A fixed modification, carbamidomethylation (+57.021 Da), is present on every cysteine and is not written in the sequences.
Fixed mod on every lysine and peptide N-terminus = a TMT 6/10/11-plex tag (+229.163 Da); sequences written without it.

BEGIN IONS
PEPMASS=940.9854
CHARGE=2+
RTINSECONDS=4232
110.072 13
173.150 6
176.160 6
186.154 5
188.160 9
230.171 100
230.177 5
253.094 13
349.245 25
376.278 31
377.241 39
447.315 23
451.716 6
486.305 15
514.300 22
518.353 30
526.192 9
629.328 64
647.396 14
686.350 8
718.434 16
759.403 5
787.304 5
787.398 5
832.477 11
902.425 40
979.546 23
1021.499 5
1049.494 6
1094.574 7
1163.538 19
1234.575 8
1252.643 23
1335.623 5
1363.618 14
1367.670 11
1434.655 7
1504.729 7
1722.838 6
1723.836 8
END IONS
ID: FHDGTDFNAEAAK
Estimated confidence: 99%
Also possible: none
PTMs: only the fixed ones | Calculated mass: 1879.9470 Da | Intensity explained: 91% | Backbone bonds with an ion: 12 of 12 | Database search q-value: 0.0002 | Source protein: 4-phytase (Dhaf_0453, B8G1Z7) | Location: 116-128 | Species: Desulfitobacterium hafniense | Residues the ladder does not order: none
Peaks accounted for: 110.072: Imm-H, 230.171: cleaved tag, 253.094: int(HD), 349.245: a1, 376.278: y1, 377.241: b1, 447.315: y2, 451.716: b6++, 486.305: a2, 514.300: b2, 518.353: y3, 629.328: b3, 647.396: y4, 686.350: b4, 718.434: y5, 759.403: a5, 787.398: b5, 832.477: y6, 902.425: b6, 979.546: y7, 1021.499: a7, 1049.494: b7, 1094.574: y8, 1163.538: b8, 1234.575: b9, 1252.643: y10, 1335.623: a10, 1363.618: b10, 1367.670: y11, 1434.655: b11, 1504.729: y12

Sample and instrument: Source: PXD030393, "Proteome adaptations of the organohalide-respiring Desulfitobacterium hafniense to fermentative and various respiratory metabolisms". Species of origin: Desulfitobacterium hafniense DCB-2. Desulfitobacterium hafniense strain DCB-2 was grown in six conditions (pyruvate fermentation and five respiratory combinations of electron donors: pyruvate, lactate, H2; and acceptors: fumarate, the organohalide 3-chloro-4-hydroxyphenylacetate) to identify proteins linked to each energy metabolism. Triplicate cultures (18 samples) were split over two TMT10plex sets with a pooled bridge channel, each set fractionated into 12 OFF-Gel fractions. Recorded for this sample: strain: DCB-2; material: cells; extract: OFF-Gel peptide fraction; fraction: 02. Proteins were digested with trypsin. Precursors were fragmented using HCD; instrument: Orbitrap Fusion Lumos.